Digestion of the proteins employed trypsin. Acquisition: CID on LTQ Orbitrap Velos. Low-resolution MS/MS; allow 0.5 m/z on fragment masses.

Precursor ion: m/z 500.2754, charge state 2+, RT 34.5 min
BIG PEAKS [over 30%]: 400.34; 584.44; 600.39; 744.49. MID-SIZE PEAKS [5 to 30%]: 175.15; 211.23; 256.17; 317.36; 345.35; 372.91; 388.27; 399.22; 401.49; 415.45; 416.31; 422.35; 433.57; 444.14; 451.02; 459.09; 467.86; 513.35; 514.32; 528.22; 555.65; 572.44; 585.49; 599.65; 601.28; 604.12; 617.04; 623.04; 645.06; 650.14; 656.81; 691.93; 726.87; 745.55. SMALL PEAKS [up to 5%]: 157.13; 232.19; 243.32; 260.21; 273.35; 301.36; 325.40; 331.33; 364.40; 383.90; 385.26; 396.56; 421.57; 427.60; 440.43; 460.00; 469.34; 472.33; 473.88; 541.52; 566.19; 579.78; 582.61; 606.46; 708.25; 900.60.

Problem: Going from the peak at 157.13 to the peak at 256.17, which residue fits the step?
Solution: gap=99.04; residue=valine (V); residue mass=99.07

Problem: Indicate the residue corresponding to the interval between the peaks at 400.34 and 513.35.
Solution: The interval measures 113.01 and matches leucine or isoleucine (L/I), residue mass 113.08.

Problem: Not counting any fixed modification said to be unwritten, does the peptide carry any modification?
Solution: Yes, namely carbamidomethylation on C4.

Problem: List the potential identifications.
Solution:
- VGVC[+57.0215]ALPGAR, probability 99%

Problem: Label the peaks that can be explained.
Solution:
y_1+: 175.15
y_4+: 400.34
y_5+: 513.35
y_6+: 584.44
y_7+: 744.49
y_7++: 372.91
y_8++: 422.35
y_9+: 900.60
b_2+: 157.13
b_3+: 256.17
b_4+: 416.31
b_6+: 600.39
b_5-H2O+: 469.34
a_4+: 388.27
a_6+: 572.44
y_4+ 13C: 401.49
y_5+ 13C: 514.32
y_6+ 13C: 585.49
b_6+ 13C: 601.28
y_7+ 13C: 745.55

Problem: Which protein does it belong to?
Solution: T-complex protein 1 subunit theta-like 2 (A0A8D0VBD6), residues 194 to 203 (other genes whose proteins hold it: 2).

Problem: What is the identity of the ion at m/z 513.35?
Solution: At m/z 513.35: y_5+, corresponding to the last 5 residues (LPGAR), charge 1+.